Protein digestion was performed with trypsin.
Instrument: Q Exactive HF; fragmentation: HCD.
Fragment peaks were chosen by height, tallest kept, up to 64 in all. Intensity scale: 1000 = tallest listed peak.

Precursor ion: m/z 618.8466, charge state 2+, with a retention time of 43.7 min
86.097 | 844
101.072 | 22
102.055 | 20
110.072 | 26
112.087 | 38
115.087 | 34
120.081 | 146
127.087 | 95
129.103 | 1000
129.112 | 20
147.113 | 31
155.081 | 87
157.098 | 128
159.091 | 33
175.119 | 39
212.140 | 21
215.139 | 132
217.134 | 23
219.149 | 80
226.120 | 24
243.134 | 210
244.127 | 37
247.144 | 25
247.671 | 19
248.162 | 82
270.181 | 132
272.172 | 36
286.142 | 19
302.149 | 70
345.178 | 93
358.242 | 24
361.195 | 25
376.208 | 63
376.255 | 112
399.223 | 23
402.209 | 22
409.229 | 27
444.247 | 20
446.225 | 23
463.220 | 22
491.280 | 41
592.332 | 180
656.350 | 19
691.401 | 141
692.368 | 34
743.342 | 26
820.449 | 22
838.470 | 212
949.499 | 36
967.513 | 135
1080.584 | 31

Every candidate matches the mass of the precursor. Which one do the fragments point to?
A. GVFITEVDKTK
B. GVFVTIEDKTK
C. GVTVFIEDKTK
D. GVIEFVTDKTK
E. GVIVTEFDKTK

D; GVIEFVTDKTK. Count of matched b and y ions: 7 for A, 6 for B, 6 for C, 12 for D and 8 for E.

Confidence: 0.99
Ion assignments:
129.103: a(2)
86.097: immonium L/I
838.470: y(7)
243.134: internal-IE
592.332: y(5)
120.081: immonium F
691.401: y(6)
967.513: y(8)
215.139: internal-IE-CO
270.181: b(3)
157.098: b(2)
376.255: y(3)
345.178: internal-TDK
248.162: y(2)
219.149: internal-FV-CO
491.280: y(4)
244.127: internal-DK
949.499: y(8)-H2O
147.113: y(1)
1080.584: y(9)
247.144: internal-FV
358.242: y(3)-H2O
446.225: internal-TDKT
399.223: b(4)
463.220: internal-FVTD
820.449: y(7)-H2O
444.247: internal-VTDK
102.055: immonium E